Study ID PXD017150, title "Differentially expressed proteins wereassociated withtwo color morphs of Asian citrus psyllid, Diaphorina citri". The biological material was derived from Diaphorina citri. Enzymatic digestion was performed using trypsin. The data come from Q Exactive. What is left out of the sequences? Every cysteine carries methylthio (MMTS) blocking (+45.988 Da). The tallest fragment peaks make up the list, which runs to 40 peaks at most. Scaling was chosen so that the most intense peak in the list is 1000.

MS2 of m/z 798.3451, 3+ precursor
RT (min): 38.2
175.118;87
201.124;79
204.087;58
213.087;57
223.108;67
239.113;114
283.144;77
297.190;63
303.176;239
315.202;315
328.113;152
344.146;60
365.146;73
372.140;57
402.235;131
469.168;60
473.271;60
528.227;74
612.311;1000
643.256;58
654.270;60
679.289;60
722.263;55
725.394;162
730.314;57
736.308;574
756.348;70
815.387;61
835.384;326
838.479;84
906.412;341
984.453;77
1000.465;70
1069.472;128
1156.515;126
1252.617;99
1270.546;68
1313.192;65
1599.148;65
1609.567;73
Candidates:
1) HTDDKSEFYNSYAVGGCASPAK (0.99)
Mods: only the fixed ones
Chemical formula: C102H149N27O36S2
Calculated monoisotopic mass: 2392.0100 Da
Precursor error: +1.5 ppm
Explained intensity: 47%
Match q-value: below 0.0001
Protein match: LOW QUALITY PROTEIN: apolipophorins-like (LOC103505251, A0A3Q0IJI9)
Residues: 2704-2725
Taxon: Diaphorina citri
Residues the ladder does not order: H1-T2, K5-Y9, G16-C17, P20-K22
Annotation:
201.124	y2-NH3
239.113	b2
297.190	y3-H2O
315.202	y3
365.146	int(YNS)
402.235	y4
469.168	b4
473.271	y5
654.270	b11-NH3++
679.289	y7
736.308	y8
835.384	y9
906.412	y10
1069.472	y11
1156.515	y12
1270.546	y13